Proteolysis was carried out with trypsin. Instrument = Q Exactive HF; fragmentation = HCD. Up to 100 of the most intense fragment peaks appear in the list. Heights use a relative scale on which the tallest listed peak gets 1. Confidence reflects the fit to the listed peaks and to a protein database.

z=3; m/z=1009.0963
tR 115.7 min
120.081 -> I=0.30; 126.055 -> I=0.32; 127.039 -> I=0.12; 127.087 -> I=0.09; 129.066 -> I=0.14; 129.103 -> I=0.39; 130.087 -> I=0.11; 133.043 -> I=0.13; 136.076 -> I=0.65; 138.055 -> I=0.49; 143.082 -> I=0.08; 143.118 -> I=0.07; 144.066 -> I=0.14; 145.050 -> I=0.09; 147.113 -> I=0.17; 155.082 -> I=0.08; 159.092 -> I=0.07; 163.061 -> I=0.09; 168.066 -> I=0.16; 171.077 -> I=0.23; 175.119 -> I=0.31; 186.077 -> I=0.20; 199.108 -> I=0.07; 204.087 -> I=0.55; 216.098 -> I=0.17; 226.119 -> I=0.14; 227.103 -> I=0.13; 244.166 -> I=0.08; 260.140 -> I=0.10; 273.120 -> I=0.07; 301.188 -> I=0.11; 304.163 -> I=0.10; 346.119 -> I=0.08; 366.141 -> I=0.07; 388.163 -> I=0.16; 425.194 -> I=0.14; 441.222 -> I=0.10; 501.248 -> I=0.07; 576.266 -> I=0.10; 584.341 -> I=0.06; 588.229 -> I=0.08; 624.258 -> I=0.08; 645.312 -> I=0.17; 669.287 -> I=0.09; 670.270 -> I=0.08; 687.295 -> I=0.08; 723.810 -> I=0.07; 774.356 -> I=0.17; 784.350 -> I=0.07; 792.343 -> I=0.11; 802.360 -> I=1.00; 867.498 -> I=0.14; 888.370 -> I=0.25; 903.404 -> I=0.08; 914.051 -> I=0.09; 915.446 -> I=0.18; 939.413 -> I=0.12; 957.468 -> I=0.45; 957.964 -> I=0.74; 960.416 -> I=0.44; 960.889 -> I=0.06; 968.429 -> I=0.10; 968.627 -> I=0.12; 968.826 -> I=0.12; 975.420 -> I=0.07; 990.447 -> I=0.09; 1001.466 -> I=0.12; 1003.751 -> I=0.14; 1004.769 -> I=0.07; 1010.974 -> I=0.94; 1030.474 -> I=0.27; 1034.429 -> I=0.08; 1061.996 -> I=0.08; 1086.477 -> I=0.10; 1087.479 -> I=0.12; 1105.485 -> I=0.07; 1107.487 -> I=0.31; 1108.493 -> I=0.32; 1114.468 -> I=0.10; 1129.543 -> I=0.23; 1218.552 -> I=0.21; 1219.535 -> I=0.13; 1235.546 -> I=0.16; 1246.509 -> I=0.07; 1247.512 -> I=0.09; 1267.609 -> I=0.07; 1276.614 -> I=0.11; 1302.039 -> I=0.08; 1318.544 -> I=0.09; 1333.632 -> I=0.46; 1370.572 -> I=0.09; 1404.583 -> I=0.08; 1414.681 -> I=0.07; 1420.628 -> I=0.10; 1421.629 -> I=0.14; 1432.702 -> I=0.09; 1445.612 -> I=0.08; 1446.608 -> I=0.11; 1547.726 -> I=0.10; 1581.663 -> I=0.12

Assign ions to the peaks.
175.119	y1+
304.163	y2+
441.222	y3+
645.312	y5+
774.356	y6+
903.404	y7+
960.416	y8+
1107.487	y9+
1235.546	y10+
1420.628	y12+
425.194	b3+
792.343	b6+
939.413	b7+
1086.477	b8+
1246.509	b9+
1445.612	b11+
260.140	a2+
120.081	Imm-F
133.043	Imm-C(cam)
159.092	Imm-W
1087.479	b8+ isotope
1108.493	y9+ isotope
1247.512	b9+ isotope
1421.629	y12+ isotope
1446.608	b11+ isotope

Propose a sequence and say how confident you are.
  TWHTEHFFC(+57.02)AQC(+57.02)GQQFGEEGFHER (prob. 0.99)

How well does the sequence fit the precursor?
Calculated m/z: 1009.0892; error: +7.1 ppm.

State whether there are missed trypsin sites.
It has none.

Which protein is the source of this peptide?
LIM zinc-binding domain-containing protein (A0A8R2DQJ8), residues 458 to 481 (other genes whose proteins hold it: 5).

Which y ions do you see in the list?
y1, y2, y3, y5, y6, y7, y8, y9, y10 and y12.